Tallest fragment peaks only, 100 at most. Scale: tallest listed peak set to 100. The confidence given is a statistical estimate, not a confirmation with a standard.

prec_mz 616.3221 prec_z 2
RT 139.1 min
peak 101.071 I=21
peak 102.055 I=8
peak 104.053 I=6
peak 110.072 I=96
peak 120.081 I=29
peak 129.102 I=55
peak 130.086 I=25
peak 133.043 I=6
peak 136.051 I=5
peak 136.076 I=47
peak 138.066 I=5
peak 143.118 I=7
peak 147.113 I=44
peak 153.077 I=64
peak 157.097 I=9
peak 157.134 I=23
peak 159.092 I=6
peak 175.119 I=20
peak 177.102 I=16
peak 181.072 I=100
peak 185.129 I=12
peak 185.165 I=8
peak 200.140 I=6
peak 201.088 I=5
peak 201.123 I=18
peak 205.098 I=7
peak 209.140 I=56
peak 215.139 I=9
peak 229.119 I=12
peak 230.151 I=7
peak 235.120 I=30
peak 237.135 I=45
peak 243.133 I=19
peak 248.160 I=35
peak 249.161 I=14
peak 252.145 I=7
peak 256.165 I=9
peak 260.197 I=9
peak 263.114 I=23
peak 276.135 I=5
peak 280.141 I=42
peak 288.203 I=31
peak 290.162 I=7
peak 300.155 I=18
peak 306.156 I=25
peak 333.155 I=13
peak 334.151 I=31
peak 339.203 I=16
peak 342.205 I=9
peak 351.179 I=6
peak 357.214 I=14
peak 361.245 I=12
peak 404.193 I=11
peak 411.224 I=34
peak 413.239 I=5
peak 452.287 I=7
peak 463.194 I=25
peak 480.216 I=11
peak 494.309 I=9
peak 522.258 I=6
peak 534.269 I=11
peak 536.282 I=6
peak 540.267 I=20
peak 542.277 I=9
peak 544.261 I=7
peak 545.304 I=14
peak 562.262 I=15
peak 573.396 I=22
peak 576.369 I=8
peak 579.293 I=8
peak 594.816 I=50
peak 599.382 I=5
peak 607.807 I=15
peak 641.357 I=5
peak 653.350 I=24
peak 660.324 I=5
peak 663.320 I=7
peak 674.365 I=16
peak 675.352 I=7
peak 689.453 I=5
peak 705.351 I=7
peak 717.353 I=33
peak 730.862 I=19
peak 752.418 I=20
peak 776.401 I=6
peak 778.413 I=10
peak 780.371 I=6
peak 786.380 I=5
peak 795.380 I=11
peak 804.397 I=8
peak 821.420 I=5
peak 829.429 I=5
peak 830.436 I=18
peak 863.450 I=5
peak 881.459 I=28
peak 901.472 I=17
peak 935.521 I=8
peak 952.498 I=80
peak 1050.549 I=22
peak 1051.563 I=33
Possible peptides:
1) (carb)-HVAEVLEYTK, 0.99
Mods: carbamylation on the N-terminus | Chemical formula: C55H86N14O18 | Backbone bonds with an ion: 9 of 9 | Protein match: Eukaryotic translation initiation factor 2 subunit 1 (EIF2S1, P05198) | Location: 114-123 | Taxon: Homo sapiens | Observed mass: 1230.630 Da | Stretches of unproven order: none
Peaks accounted for:
y1 147.113
y2 248.160
y3 411.224
y4 540.267
y5 653.350
y6 752.418
y7 881.459
y8 952.498
y9 1051.563
b1 181.072
b2 280.141
b3 351.179
b4 480.216
b5 579.293
b7 821.420
y1-H2O 129.102
y1-NH3 130.086
y2-H2O 230.151
y4-H2O 522.258
y7-H2O 863.450
b6-H2O 674.365
a1 153.077
a2 252.145
parent-NH3^2+ 607.807
int. AE 201.088
int. EV-CO 201.123
int. LE-CO 215.139
int. EV 229.119
int. LE 243.133
int. VAE 300.155
int. EVL 342.205
int. AEVL 413.239
immonium E 102.055
immonium H 110.072
immonium Y 136.076

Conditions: In terms of species, the sample is from Homo sapiens. The sample: material: cell line; strain: KURAMOCHI. The protein sample was treated with trypsin for digestion. Fragmentation used: HCD.